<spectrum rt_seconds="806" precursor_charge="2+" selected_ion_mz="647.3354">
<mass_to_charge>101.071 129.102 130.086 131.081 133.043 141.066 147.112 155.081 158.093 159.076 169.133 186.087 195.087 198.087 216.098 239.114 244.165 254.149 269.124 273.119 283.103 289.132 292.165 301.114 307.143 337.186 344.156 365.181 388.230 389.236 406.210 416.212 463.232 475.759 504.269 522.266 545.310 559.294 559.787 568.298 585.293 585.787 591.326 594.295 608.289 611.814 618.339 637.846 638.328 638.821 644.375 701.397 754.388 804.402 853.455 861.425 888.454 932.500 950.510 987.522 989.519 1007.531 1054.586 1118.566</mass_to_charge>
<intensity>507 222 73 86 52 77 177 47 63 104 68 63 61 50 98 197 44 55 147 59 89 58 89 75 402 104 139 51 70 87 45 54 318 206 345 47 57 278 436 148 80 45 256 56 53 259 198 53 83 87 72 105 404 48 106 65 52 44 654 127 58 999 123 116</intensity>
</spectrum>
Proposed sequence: ASQGPVYKGVC(cam)K
Probability correct: 99%
Molecular formula: C56H92N16O17S | Calculated mass: 1292.6547 Da | Intensity explained: 78% | Backbone bonds with an ion: 11 of 11 | Stretches of unproven order: none
Fragment assignments:
101.071 immonium Q
129.102 y1-H2O
130.086 y1-NH3
131.081 a2
133.043 immonium C(cam)
141.066 b2-H2O
147.112 y1
155.081 internal GP
158.093 internal QG-CO
159.076 b2
186.087 internal QG
198.087 internal SQ-H2O
216.098 internal SQ
254.149 internal GPV
269.124 b3-H2O
273.119 internal SQG
289.132 y2-H2O
292.165 internal YK
307.143 y2
344.156 b4
406.210 y3
463.232 y4
475.759 y8^2
504.269 y9^2
522.266 b6-H2O
545.310 internal PVYKG
559.787 y10-NH3^2
568.298 y10^2
591.326 y5
611.814 y11^2
638.328 precursor-H2O^2
638.821 precursor-NH3^2
644.375 internal PVYKGV
754.388 y6
853.455 y7
888.454 b9
950.510 y8
987.522 b10
1007.531 y9
1118.566 y10-NH3

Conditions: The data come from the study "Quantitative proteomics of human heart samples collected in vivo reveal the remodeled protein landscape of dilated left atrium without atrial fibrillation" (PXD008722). Organism: Homo sapiens. Enzyme: trypsin. Instrument: Q Exactive (fragmentation by HCD).